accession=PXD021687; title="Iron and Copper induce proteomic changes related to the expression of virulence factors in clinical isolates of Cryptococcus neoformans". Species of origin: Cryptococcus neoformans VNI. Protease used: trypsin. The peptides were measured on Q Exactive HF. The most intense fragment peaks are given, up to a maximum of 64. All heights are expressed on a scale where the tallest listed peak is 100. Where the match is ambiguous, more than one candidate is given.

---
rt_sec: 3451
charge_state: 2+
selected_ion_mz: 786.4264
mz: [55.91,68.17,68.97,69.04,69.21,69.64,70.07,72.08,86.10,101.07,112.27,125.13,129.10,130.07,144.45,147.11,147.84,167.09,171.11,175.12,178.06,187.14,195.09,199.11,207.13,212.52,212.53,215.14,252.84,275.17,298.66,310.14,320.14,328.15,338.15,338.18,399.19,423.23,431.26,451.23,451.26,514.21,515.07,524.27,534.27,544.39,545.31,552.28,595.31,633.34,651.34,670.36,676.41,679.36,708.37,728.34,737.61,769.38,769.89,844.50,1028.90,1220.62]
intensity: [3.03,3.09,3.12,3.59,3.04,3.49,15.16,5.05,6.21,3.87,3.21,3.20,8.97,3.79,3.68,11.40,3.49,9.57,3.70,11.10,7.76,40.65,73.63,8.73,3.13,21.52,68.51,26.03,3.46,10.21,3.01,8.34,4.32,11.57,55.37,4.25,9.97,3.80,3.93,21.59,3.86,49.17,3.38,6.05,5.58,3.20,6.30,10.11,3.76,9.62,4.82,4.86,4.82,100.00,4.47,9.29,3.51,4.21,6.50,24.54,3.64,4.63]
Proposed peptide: TLPTEADPAPKLYR, probability 90%
Modifications: none
Elemental formula: C71H114N18O22
Mass error: +1.7 ppm
Intensity explained: 44%
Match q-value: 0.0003
Source protein: 60S ribosomal protein L20 (CNAG_04726, J9VTC1)
Taxon: Cryptococcus neoformans
Explained peaks: {"Imm-P": 70.07, "Imm-L/I": 86.10, "y1": 175.12, "a2": 187.14, "b2": 215.14, "int(PTE-18)": 310.14, "int(PTE)": 328.15, "y2": 338.18, "int(PTEA)": 399.19, "y3": 451.26, "int(PTEAD)": 514.21, "b5-18": 524.27, "b6-18": 595.31, "y12-18^2": 670.36, "y5": 676.41, "y12^2": 679.36, "b7": 728.34, "y7": 844.50}